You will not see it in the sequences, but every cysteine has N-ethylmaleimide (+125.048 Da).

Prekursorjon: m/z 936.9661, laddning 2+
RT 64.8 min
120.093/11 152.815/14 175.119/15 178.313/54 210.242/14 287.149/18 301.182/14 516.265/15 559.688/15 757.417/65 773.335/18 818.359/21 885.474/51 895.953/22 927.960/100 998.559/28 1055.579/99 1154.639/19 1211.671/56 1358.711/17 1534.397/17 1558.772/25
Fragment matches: 175.12 is y1 +R, 757.42 is y7, 885.47 is y8 +Q, 998.56 is y9 +I, 1055.58 is y10 +G, 1154.64 is y11 +V, 1211.67 is y12 +G, 1358.71 is y13 +M[+15.9949], 1558.77 is y15 +AE, 818.36 is b7, 287.15 is a2, 927.96 is p-H2O^2+
Candidate: QWAEM[+15.9949]GVGIQPTVLGDR
Estimated confidence: 99%
Precursor mass error: -1.2 ppm | Intensity explained: 72% | Bonds covered: 9 of 16 | Measured neutral mass: 1871.918 Da

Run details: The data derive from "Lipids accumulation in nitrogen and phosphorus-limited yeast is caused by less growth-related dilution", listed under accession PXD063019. Species listed for the study: Yarrowia lipolytica and Rhodotorula toruloides. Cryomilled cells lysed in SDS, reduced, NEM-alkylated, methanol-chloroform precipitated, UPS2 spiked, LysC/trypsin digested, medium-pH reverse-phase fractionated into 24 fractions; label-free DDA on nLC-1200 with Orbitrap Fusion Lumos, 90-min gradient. Protein digestion was performed with trypsin. Fragmentation method: HCD.